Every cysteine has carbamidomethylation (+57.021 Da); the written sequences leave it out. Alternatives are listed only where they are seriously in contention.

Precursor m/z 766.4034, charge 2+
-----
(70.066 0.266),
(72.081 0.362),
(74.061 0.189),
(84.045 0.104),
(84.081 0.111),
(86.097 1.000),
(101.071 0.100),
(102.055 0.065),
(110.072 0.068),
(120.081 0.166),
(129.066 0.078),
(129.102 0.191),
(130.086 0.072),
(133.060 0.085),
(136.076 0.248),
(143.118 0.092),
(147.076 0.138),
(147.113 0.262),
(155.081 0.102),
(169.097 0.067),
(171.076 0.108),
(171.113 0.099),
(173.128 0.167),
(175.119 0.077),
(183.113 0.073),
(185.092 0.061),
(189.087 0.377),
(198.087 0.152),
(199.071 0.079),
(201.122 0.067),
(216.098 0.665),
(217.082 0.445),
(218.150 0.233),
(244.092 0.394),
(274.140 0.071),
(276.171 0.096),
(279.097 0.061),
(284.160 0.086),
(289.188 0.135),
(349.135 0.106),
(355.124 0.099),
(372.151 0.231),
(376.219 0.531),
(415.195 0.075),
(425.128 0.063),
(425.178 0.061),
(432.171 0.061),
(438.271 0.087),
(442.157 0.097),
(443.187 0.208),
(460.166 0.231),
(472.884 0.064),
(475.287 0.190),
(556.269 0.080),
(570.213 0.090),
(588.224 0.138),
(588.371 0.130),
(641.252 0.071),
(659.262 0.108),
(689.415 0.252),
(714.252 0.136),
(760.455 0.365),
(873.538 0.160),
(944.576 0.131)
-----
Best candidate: SEDQQALATLVSAAK, confident, 99%
Modified residues: none
Molecular formula: C64H110N18O25
Taxon: Cryptococcus neoformans
Neutral mass: 1530.792 Da
Peak labels: imm(L/I) = 86.097; internal DQ-28 = 216.098; y4 = 376.219; b2 = 217.082; internal DQ = 244.092; a2 = 189.087; y8 = 760.455; imm(V) = 72.081; y1 = 147.113; y7 = 689.415; y2 = 218.150; b4 = 460.166; internal DQQ = 372.151; internal DQQA = 443.187; y1-18 = 129.102; y5 = 475.287; imm(T) = 74.061; y9 = 873.538; b5 = 588.224; y3 = 289.188; y10 = 944.576; y6 = 588.371; imm(K-17) = 84.081; b6 = 659.262; imm(E-18) = 84.045; imm(Q) = 101.071; b4-18 = 442.157; b5-18 = 570.213; b2-18 = 199.071; y1-17 = 130.086; b6-18 = 641.252; y2-17 = 201.122; imm(E) = 102.055; a4 = 432.171

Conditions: The biological material was derived from Cryptococcus neoformans VNI. Experimental condition: strain: clinical isolate 2807 (VNI); material: cytoplasmic protein extract of yeast cells; medium: minimal medium. For digestion, trypsin was used. Mass spectrometer: Q Exactive HF.